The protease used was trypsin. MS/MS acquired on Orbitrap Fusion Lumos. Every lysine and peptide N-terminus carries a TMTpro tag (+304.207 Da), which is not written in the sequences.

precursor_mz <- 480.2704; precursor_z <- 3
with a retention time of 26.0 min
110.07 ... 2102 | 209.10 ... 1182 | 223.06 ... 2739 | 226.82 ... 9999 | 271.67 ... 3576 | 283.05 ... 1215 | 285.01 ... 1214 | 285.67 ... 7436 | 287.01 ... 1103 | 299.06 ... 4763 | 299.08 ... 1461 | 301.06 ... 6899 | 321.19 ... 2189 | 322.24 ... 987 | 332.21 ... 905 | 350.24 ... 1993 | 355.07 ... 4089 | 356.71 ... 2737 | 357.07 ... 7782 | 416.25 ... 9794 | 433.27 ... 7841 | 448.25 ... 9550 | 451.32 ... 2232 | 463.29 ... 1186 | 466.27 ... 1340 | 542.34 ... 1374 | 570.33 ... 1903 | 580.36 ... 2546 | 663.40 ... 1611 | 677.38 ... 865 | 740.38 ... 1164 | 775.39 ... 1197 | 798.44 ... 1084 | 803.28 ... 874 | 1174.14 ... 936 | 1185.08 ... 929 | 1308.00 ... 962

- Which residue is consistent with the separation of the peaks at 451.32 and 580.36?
  The gap equals 129.04 and corresponds to glutamate (E), which has a residue mass of 129.04.

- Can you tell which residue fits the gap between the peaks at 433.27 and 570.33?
  The difference is 137.06, which corresponds to histidine (H), residue mass 137.06.

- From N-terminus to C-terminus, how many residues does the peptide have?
  7 residues in total.

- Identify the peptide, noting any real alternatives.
  QHAAM(ox)EK (0.99)

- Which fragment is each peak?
  - 110.07: H immonium
- 285.67: b2^2
- 321.19: b3^2
- 356.71: b4^2
- 433.27: b1
- 451.32: y1
- 542.34: a2
- 570.33: b2
- 580.36: y2
- 663.40: y3-CH4SO
- 798.44: y4

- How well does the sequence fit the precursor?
  Error in ppm: -0.1 (calculated m/z 480.2705).

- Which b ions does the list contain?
  b1, b2, b3 and b4.

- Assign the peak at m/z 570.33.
  Identity of m/z 570.33: b2 - the first 2 residues (QH), charge 1+.